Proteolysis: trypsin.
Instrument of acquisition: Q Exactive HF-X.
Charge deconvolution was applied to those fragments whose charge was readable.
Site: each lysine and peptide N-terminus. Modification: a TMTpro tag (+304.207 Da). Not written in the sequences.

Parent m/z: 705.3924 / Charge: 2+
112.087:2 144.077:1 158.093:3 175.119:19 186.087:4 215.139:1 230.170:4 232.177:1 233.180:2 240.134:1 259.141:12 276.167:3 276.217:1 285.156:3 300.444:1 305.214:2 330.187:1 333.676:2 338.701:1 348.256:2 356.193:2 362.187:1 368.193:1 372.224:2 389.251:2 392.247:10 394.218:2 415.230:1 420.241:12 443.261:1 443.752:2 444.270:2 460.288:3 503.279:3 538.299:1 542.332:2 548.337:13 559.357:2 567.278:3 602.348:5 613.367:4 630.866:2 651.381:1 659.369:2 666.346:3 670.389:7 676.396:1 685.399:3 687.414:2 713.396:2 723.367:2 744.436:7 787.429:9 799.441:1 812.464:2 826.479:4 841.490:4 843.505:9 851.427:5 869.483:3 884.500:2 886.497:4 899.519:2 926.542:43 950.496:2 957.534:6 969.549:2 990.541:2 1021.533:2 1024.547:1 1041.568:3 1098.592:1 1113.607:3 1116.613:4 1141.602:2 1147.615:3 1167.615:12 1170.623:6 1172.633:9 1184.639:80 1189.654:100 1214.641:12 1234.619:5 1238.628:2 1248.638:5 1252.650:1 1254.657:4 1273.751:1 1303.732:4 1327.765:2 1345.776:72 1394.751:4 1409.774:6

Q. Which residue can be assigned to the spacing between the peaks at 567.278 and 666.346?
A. Measured gap 99.068 versus residue mass 99.068: a match to valine (V).

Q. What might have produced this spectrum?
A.
- DM(+15.99)VGQVAITR (99%)

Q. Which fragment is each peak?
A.
112.087	R-NH3 immonium
158.093	y1-NH3
175.119	y1
259.141	y2-NH3
276.167	y2
305.214	whole tag
372.224	y3-NH3
389.251	y3
392.247	a1
420.241	b1
443.261	y4-NH3
460.288	y4
503.279	b2-CH4SO
542.332	y5-NH3
559.357	y5
567.278	b2
602.348	b3-CH4SO
659.369	b4-CH4SO
666.346	b3
670.389	y6-NH3
687.414	y6
723.367	b4
744.436	y7
787.429	b5-CH4SO
826.479	y8-NH3
843.505	y8
851.427	b5
886.497	b6-CH4SO
926.542	y9-CH4SO
950.496	b6
957.534	b7-CH4SO
990.541	y9
1021.533	b7
1116.613	b8-H2O
1409.774	p

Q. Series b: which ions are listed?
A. b1, b2, b3, b4, b5, b6 and b7.